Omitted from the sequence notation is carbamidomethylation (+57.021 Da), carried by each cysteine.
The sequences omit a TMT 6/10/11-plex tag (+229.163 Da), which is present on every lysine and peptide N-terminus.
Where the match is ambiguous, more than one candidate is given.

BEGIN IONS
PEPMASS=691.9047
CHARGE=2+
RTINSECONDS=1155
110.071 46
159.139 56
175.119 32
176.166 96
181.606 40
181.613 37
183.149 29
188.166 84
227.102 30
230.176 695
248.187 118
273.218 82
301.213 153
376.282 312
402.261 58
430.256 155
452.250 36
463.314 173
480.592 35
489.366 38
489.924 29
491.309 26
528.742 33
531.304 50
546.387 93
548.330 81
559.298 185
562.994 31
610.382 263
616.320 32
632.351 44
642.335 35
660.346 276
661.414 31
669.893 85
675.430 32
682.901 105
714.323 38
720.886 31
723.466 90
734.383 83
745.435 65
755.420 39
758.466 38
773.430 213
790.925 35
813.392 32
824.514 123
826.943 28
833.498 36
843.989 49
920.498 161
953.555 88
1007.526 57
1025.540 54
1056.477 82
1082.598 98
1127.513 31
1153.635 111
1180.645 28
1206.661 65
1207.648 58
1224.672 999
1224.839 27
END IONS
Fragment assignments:
y1 +K	376.282
y2 +S	463.314
y3 +F	610.382
y4 +I	723.466
y5 +T	824.514
y6 +E	953.555
y7 +E	1082.598
b1 +A	301.213
b2 +E	430.256
b3 +E	559.298
b4 +T	660.346
b5 +I	773.430
b6 +F	920.498
b7 +S	1007.526
b4-H2O	642.335
b5-H2O	755.420
a1	273.218
a2	402.261
a3	531.304
a4	632.351
a5	745.435
prec-H2O++	682.901
Rank 1: AEETIFSK, 99%
Modified residues: only the fixed ones
Elemental formula: C57[13C]8H105N11[15N]2O19
Calculated mass: 1381.7859 Da
Mass error: +6.5 ppm
Protein match: Purine nucleoside phosphoramidase (hinT, P0ACE8)
Protein positions: 2-9
Protein's organism: Escherichia coli
Precursor neutral mass: 1381.795 Da
Order taken from the database: none

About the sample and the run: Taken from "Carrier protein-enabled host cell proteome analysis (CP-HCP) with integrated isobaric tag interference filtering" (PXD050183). Material from Escherichia coli was analysed. The sample was digested using trypsin. Tandem mass spectra were obtained on Orbitrap Fusion by means of HCD fragmentation.